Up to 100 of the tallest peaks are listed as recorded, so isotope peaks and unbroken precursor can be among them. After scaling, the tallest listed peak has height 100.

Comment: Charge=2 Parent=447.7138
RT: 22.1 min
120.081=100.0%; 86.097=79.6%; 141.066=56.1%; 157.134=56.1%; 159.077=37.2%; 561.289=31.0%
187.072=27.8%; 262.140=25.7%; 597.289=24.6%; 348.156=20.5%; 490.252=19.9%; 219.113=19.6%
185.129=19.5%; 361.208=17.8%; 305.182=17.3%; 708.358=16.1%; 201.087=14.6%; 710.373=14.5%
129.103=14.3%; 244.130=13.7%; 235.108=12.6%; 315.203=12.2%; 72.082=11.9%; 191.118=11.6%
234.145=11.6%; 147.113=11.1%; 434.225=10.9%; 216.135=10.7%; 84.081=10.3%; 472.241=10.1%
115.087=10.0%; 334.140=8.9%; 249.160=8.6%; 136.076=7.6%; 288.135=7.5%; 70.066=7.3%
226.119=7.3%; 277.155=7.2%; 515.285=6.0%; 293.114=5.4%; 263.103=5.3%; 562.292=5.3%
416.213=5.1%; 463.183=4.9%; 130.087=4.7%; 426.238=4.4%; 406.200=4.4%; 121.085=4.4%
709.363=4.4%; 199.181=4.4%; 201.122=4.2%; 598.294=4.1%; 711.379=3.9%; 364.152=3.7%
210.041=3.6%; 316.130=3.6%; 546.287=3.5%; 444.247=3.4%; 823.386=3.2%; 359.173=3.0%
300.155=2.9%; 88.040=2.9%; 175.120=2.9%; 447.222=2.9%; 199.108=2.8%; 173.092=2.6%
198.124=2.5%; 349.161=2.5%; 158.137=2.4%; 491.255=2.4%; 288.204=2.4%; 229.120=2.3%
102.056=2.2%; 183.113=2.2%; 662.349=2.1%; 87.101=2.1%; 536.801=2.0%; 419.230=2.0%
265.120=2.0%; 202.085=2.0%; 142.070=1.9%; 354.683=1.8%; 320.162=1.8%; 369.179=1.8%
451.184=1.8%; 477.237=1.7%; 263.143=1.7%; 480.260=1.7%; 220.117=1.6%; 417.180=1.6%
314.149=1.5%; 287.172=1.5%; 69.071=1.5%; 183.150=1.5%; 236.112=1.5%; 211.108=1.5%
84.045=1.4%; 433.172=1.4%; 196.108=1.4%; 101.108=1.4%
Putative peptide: ADFAEVS[Formyl]K
Assignment confidence: strong
PTMs: formylation on S7 | Formula: C39H59N9O15 | Error: -0.0 ppm | Share of listed intensity explained: 44% | Bond coverage: 7 of 7 | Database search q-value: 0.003 | Measured neutral mass: 893.413 Da | Residues whose order the peaks leave open: none
Peak labels: immonium V at 72.082 | immonium E-H2O at 84.045 | immonium K-NH3 at 84.081 | immonium D at 88.040 | immonium K at 101.108 | immonium E at 102.056 | immonium F at 120.081 | immonium F isotope at 121.085 | y1-H2O at 129.103 | y1-NH3 at 130.087 | y1 at 147.113 | a2 at 159.077 | b2 at 187.072 | y2-H2O at 244.130 | y2 at 262.140 | y2 isotope at 263.143 | int. AEV at 300.155 | b3-H2O at 316.130 | b3 at 334.140 | int. FAE at 348.156 | int. FAE isotope at 349.161 | y6++ at 354.683 | y3 at 361.208 | int. FAEV at 447.222 | int. DFAE at 463.183 | y4-H2O at 472.241 | y4 at 490.252 | y4 isotope at 491.255 | y5 at 561.289 | y5 isotope at 562.292 | y6 at 708.358 | y6 isotope at 709.363 | y7 at 823.386

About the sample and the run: Biological source: Ursus arctos arctos. Plasma proteomics of wild subadult Scandinavian brown bears sampled during hibernation (winter) and in the active state (summer). Paired winter and summer samples from the same bears allow identification of proteins linked to hibernation physiology. Experimental condition: material: blood plasma (EDTA); extract: 50K MWCO filter permeate. Proteolytic enzyme: trypsin. MS/MS on Q Exactive HF, fragmentation by HCD.